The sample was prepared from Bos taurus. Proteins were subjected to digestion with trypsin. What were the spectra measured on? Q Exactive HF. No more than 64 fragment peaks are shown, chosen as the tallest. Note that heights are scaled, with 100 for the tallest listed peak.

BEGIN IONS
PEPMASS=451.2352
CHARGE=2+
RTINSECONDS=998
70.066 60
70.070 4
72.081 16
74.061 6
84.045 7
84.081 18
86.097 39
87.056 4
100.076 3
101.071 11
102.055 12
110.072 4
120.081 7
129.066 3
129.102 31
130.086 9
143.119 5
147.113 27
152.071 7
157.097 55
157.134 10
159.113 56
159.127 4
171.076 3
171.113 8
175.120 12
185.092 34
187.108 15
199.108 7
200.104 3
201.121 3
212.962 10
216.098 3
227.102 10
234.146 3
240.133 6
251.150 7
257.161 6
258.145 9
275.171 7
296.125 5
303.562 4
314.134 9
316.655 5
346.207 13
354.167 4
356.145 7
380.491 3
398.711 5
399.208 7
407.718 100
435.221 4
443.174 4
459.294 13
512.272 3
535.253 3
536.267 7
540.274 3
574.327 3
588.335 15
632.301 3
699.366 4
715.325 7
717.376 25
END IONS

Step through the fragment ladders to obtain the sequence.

From precursor m/z 451.2352 and charge 2+, the neutral mass comes to 900.456 Da.

The y series is read from the C-terminus and starts from water plus a proton (19.018):
y1 147.113: +128.095 = K
y2 275.171: +128.058 = Q
y3 346.207: +71.036 = A
y4 459.294: +113.087 = L/I
y5 588.335: +129.041 = E
y6 717.376: +129.041 = E
From the last y ion up to MH+: 184.09 = a gap consistent with P + S

b ions: N-terminus first, starting mass one proton (1.007):
b2 185.092: +184.085 = a gap consistent with P + S
b3 314.134: +129.042 = E
b4 443.174: +129.040 = E

That gives {184.085}EELAQK; these steps do not settle the rest. Each L may be isoleucine.

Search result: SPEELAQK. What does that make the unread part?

SP accounts for the 184.085 gap (calc. 184.085).
Its calculated mass is 900.455 Da, and the precursor gives 900.456.

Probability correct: 99%
Ion assignments: 70.066 = imm P, 84.045 = imm E-18, 84.081 = imm K-17, 86.097 = imm L/I, 101.071 = imm Q, 102.055 = imm E, 129.102 = y1-18, 130.086 = y1-17, 147.113 = y1, 157.097 = a2, 185.092 = b2, 199.108 = PE-28 internal, 200.104 = AQ internal, 227.102 = PE internal, 257.161 = y2-18, 258.145 = y2-17, 275.171 = y2, 296.125 = b3-18, 314.134 = b3, 346.207 = y3, 356.145 = PEE internal, 398.711 = y7-18^2+, 399.208 = y7-17^2+, 407.718 = y7^2+, 443.174 = b4, 459.294 = y4, 588.335 = y5, 699.366 = y6-18, 717.376 = y6